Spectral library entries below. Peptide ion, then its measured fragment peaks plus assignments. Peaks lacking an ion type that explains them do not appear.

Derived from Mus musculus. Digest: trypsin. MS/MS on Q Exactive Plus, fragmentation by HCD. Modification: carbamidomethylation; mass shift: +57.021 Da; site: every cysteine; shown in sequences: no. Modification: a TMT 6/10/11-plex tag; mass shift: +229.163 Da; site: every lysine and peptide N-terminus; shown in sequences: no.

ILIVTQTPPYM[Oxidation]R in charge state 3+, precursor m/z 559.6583
    m/z 569.420 (100) "b3"
    m/z 230.169 (95) "cleaved tag"
    m/z 456.337 (75) "b2"
    m/z 615.323 (57) "y5-CH4SO"
    m/z 668.489 (39) "b4"
    m/z 343.253 (38) "b1"
    m/z 175.118 (38) "y1"
    m/z 518.270 (29) "y4-CH4SO"
    m/z 679.320 (23) "y5"
    m/z 340.164 (22) "y5++"
    m/z 136.075 (17) "immonium Y"
    m/z 315.258 (16) "a1"
    m/z 582.268 (14) "y4"
    m/z 716.369 (13) "y6-CH4SO"
    m/z 308.165 (12) "y5-CH4SO++"
    m/z 101.071 (12) "immonium Q"
    m/z 769.534 (11) "b5"
    m/z 751.522 (11) "b5-H2O"
    m/z 158.092 (9) "y1-NH3"
Confidence in the match: very high, 99%

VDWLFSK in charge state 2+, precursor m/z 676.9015
    m/z 230.169 (100) "cleaved tag"
    m/z 444.264 (52) "b2"
    m/z 376.274 (27) "y1"
    m/z 120.081 (23) "immonium F"
    m/z 630.342 (17) "b3"
    m/z 463.306 (17) "y2"
    m/z 610.374 (17) "y3"
    m/z 329.237 (16) "b1"
    m/z 301.242 (16) "a1"
    m/z 909.537 (14) "y5"
    m/z 743.425 (12) "b4"
    m/z 723.458 (9) "y4"
    m/z 159.091 (8) "immonium W"
    m/z 1024.564 (8) "y6"
    m/z 602.347 (7) "a3"
    m/z 890.497 (6) "b5"
    m/z 302.112 (3) "int. DW"
    m/z 715.435 (3) "a4"
Confidence in the match: very high, 99%

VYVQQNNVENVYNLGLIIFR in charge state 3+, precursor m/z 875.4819
    m/z 591.370 (100) "b3"
    m/z 492.302 (83) "b2"
    m/z 719.424 (81) "b4"
    m/z 1108.651 (56) "y9"
    m/z 718.462 (40) "y6"
    m/z 175.119 (39) "y1"
    m/z 136.076 (38) "immonium Y"
    m/z 230.170 (35) "cleaved tag"
    m/z 329.238 (34) "b1"
    m/z 847.487 (27) "b5"
    m/z 945.587 (24) "y8"
    m/z 435.271 (23) "y3"
    m/z 1450.803 (21) "y12"
    m/z 120.081 (20) "immonium F"
    m/z 186.124 (20) "int. NV-CO"
    m/z 1075.573 (20) "b7"
    m/z 322.187 (19) "y2"
    m/z 961.531 (18) "b6"
    m/z 1321.766 (18) "y11"
    m/z 226.082 (18) "int. EN-H2O"
    m/z 244.092 (17) "int. EN"
    m/z 101.071 (17) "immonium Q"
    m/z 563.374 (16) "a3"
    m/z 214.118 (16) "int. NV"
    m/z 284.197 (14) "int. LGL"
    m/z 548.355 (14) "y4"
    m/z 301.243 (13) "a1"
    m/z 243.109 (13) "int. QN"
    m/z 831.544 (13) "y7"
    m/z 229.093 (13) "int. NN"
    m/z 278.114 (12) "int. YN"
Confidence in the match: very high, 99%

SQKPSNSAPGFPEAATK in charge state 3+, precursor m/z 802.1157
    m/z 845.489 (100) "y6"
    m/z 629.859 (91) "b8++"
    m/z 230.169 (89) "cleaved tag"
    m/z 594.341 (61) "b7++"
    m/z 706.896 (51) "b10++"
    m/z 619.395 (46) "y4"
    m/z 477.322 (45) "y2"
    m/z 376.274 (36) "y1"
    m/z 548.359 (34) "y3"
    m/z 780.429 (32) "b11++"
    m/z 1146.632 (32) "y9"
    m/z 550.825 (31) "b6++"
    m/z 227.102 (26) "int. PE"
    m/z 423.249 (26) "y6++"
    m/z 155.081 (24) "int. PG"
    m/z 1258.713 (23) "b8"
    m/z 401.762 (19) "b3++"
    m/z 748.437 (17) "y5"
    m/z 573.819 (17) "y9++"
    m/z 298.139 (16) "int. PEA"
    m/z 199.107 (14) "int. PE-CO"
    m/z 302.148 (13) "int. PGF"
    m/z 120.080 (13) "immonium F"
    m/z 585.336 (11) "b7-H2O++"
    m/z 1187.672 (10) "b7"
    m/z 620.855 (9) "b8-H2O++"
    m/z 1230.720 (9) "a8"
Confidence in the match: very high, 99%